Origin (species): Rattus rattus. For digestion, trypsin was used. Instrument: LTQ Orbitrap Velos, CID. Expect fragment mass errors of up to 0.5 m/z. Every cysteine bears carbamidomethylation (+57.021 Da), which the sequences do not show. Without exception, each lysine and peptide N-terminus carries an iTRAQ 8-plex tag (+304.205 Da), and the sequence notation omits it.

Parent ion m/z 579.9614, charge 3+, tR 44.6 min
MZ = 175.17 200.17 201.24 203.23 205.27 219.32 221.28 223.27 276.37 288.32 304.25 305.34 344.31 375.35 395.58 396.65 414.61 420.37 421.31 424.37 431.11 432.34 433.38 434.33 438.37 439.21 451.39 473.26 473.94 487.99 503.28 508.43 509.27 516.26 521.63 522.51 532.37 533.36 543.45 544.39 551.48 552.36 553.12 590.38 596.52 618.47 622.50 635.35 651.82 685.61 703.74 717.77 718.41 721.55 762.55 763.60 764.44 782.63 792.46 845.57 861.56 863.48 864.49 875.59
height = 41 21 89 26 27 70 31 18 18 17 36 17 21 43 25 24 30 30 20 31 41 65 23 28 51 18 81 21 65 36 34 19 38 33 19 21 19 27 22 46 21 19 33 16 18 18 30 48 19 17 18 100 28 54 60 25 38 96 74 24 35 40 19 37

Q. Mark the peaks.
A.
175.17,y_1 +R
304.25,y_2 +E
375.35,y_3 +A
503.28,y_4 +Q
721.55,y_5 +W[Dioxidation]
792.46,y_6 +A
863.48,y_7 +A
432.34,y_7^2
434.33,b_1 +E
590.38,b_3 +GV
762.55,b_5 +GD
875.59,b_6 +I
438.37,b_6^2
473.94,b_7^2 +A
509.27,b_8^2 +A
618.47,b_9^2 +W[Dioxidation]
782.63,b_12^2 +QAE
763.60,b_5 13C
864.49,y_7 13C

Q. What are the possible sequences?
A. EGVGDIAAW[Dioxidation]QAER
Est. probability: 90%

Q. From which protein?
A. Selenoprotein O (Selenoo, B2GVA1, Rattus norvegicus), residues 571 to 583 (shared; other genes: 1).

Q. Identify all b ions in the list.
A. b1, b3, b5, b6, b7, b8, b9 and b12.

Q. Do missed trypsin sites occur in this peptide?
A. Zero.